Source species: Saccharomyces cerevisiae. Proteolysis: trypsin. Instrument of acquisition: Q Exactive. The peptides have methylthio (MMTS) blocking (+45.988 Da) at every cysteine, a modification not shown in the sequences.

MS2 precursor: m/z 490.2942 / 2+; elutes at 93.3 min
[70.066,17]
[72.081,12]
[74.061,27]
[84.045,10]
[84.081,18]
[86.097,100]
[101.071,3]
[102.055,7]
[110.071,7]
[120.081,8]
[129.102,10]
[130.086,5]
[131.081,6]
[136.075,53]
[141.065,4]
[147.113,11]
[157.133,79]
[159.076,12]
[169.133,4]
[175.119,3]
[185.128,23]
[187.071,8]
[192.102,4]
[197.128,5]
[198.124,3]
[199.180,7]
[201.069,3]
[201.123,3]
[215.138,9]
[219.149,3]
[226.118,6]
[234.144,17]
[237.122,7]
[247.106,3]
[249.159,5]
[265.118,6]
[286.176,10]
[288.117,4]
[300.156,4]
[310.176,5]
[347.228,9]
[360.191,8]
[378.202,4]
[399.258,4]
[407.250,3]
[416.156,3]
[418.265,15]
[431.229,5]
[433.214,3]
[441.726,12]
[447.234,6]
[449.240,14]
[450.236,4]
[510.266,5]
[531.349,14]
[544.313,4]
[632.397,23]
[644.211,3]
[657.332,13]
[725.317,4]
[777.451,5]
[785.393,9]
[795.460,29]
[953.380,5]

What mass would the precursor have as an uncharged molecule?
Evaluating 2 × (m/z − 1.00728) gives 978.574 Da.

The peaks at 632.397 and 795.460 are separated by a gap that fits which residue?
The two peaks differ by 163.063; this matches tyrosine (Y), residue mass 163.063.

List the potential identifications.
ALYTIAISK - firm

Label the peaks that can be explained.
immonium T	74.061
immonium K-NH3	84.081
immonium L/I	86.097
y1-H2O+	129.102
y1-NH3+	130.086
immonium Y	136.075
y1+	147.113
a2+	157.133
b2+	185.128
int TI-H2O	197.128
y4-NH3++	201.123
int TI	215.138
y2+	234.144
int YT-CO	237.122
int YT-H2O	247.106
int YT	265.118
int TIA	286.176
y3+	347.228
int LYT-H2O	360.191
int LYT	378.202
int TIAI	399.258
y4+	418.265
b4-H2O+	431.229
b4+	449.240
y5+	531.349
b5-H2O+	544.313
y6+	632.397
y7-H2O+	777.451
y7+	795.460

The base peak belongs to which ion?
Peak at m/z 86.097, assigned immonium L/I: the immonium ion of leucine or isoleucine.